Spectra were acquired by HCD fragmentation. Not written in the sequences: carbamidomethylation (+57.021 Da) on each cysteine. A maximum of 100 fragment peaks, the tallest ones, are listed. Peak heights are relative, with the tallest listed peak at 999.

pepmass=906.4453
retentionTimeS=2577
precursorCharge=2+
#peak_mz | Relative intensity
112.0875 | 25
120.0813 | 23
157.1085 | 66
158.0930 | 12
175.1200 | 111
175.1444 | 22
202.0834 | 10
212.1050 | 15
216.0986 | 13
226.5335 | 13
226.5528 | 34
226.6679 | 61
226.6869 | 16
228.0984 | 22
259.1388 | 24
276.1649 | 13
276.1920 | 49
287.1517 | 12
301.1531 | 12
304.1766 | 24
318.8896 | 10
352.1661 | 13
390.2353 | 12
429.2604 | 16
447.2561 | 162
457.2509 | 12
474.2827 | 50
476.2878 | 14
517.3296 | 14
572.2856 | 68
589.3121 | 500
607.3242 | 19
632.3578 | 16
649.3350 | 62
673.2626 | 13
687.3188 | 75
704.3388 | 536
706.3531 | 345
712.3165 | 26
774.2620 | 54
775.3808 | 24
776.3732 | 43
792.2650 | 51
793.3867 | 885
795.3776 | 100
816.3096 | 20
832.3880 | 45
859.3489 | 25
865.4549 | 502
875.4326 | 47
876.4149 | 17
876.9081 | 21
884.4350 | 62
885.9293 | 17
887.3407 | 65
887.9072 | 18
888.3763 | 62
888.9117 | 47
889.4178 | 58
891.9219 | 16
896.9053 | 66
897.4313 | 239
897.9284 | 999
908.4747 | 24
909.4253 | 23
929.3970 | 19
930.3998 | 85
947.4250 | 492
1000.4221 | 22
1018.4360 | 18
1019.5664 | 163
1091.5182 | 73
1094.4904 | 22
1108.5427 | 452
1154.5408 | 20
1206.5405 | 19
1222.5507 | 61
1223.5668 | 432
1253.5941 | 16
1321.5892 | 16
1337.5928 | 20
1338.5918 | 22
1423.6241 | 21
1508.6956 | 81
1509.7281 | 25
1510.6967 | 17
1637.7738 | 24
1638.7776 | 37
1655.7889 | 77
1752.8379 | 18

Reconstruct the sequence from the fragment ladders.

The 2+ precursor at m/z 906.4453 corresponds to a neutral mass of 1810.876 Da.

y ions, from the C-terminus, starting at water plus a proton (19.018):
y1 175.1200: +156.1022 = R
y2 276.1649: +101.0449 = T
y4 476.2878: +200.1229 = possibly L/I + S, or T + V
y? 865.4549: +389.1671 = a gap (residues unknown)
y? 1108.5427: +243.0878 = possibly D + Q, or E + N, or G + W
y? 1223.5668: +115.0241 = D
y? 1338.5918: +115.0250 = D
y? 1508.6956: +170.1038 = possibly A + V, or G + L/I
From the final y ion to the full peptide (MH+): 303.19 = possibly F + R

We read the b series from the N-terminus, starting from a proton (1.007):
b2 304.1766: +303.1693 = possibly F + R
b4 474.2827: +170.1061 = possibly A + V, or G + L/I
b5 589.3121: +115.0294 = D
b6 704.3388: +115.0267 = D
b7 832.3880: +128.0492 = Q
b8 947.4250: +115.0370 = D
b9 1094.4904: +147.0654 = F
b10 1222.5507: +128.0603 = Q
b12 1423.6241: +201.0734 = possibly N + S
b14 1637.7738: +214.1497 = possibly L/I + T
Difference between MH+ less water and the last b ion: 156.10 = R

Between the cleavages of b 1222.5507 and y 476.2878, by the precursor mass: 114.05 = N
Between the cleavages of b 1423.6241 and y 476.2878, by the precursor mass: 87.02 = S
Between the cleavages of b 1423.6241 and y 276.1649, by the precursor mass: 113.10 = L/I

The steps fix <303.1693><170.1061>DDQDFQNSLTR, where a mass stands for residues that they leave open. I and L are not distinguished.

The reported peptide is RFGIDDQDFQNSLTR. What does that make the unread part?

- RF: calculated 303.170, observed 303.1693
- GI: calculated 170.106, observed 170.1061
The peptide's calculated mass is 1810.860 Da.

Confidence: almost certain
Annotation: 112.0875 immonium R-NH3 | 120.0813 immonium F | 157.1085 y1-H2O | 158.0930 y1-NH3 | 175.1200 y1 | 202.0834 NS internal | 259.1388 y2-NH3 | 276.1649 y2 | 287.1517 b2-NH3 | 304.1766 b2 | 457.2509 b4-NH3 | 474.2827 b4 | 476.2878 y4 | 572.2856 b5-NH3 | 589.3121 b5 | 687.3188 b6-NH3 | 704.3388 b6 | 712.3165 b12++ | 832.3880 b7 | 865.4549 y7 | 897.4313 parent-H2O++ | 897.9284 parent-NH3++ | 930.3998 b8-NH3 | 947.4250 b8 | 1091.5182 y9-NH3 | 1094.4904 b9 | 1108.5427 y9 | 1206.5405 y10-NH3 | 1222.5507 b10 | 1223.5668 y10 | 1338.5918 y11 | 1423.6241 b12 | 1508.6956 y13 | 1637.7738 b14 | 1638.7776 b14 iso1 | 1655.7889 y14